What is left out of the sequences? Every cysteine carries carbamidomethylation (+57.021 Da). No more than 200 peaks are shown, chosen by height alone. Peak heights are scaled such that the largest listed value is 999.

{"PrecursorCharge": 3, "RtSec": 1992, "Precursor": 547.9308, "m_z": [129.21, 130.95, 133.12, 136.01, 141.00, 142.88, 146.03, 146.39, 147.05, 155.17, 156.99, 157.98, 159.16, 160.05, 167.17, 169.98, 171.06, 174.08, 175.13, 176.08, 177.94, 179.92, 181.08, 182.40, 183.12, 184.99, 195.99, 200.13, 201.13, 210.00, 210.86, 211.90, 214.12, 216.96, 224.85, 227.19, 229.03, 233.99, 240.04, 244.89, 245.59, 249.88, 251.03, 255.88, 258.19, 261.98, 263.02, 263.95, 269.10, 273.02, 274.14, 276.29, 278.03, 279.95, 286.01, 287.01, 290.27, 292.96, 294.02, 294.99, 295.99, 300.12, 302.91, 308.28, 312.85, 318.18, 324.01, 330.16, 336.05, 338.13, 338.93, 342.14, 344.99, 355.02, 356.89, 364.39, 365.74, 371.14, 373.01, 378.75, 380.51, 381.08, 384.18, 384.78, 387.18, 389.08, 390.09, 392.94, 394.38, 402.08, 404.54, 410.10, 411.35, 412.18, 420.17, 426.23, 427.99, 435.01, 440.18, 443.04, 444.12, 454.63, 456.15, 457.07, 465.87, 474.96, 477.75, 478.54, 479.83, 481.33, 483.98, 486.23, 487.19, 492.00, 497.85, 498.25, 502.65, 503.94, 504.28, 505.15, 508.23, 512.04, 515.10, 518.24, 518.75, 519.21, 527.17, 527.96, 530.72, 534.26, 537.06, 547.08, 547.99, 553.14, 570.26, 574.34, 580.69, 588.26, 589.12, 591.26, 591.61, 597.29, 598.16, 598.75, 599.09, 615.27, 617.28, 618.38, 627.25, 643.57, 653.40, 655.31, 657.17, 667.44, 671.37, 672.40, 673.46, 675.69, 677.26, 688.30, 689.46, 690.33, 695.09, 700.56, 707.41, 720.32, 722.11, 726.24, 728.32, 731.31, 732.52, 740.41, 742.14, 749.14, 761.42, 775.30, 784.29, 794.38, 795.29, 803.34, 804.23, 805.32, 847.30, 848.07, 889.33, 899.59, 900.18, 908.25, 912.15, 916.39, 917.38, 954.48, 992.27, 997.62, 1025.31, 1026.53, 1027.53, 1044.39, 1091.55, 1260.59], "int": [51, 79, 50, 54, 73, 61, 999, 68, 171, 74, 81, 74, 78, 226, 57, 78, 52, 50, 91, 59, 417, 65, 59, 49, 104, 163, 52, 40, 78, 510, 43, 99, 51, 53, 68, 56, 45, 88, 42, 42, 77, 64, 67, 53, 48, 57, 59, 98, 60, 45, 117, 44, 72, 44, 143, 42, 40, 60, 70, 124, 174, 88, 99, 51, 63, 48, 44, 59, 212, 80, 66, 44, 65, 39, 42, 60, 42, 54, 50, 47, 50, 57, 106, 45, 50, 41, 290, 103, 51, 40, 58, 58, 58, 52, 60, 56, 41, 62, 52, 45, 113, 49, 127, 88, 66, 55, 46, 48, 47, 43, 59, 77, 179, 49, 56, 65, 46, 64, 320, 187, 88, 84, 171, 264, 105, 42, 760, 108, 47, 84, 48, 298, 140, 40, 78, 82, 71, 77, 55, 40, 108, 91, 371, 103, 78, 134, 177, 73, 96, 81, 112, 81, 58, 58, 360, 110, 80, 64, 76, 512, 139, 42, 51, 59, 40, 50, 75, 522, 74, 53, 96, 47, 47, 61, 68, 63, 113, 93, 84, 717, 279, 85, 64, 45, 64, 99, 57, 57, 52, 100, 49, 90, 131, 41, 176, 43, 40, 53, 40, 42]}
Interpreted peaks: 175.13 [y1 +R], 390.09 [y3 +SQ], 504.28 [y4 +N], 617.28 [y5 +L], 688.30 [y6 +A], 803.34 [y7 +D], 916.39 [y8 +L], 1044.39 [y9 +Q], 295.99 [b3 +HGT], 456.15 [b4 +C], 527.17 [b5 +A], 263.95 [b5(2+)], 598.16 [b6 +A], 726.24 [b7 +Q], 954.48 [b9 +LD], 1025.31 [b10 +A], 627.25 [b12(2+) +LN], 487.19 [y4-NH3], 618.38 [y5 isotope], 689.46 [y6 isotope], 804.23 [y7 isotope], 917.38 [y8 isotope]
Top hit: HGTCAAQLDALNSQR
Confidence in the match: near certain, 99%
Other contenders: none in contention
Mods: only the fixed ones | Molecular formula: C65H108N24O24S | Mass error: +1.0 ppm | Cleavages seen: 11 of 14 | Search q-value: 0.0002

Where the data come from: enzyme=trypsin. Fragmentation technique: HCD. Fragments were measured at unit resolution, so match them within 0.5 m/z.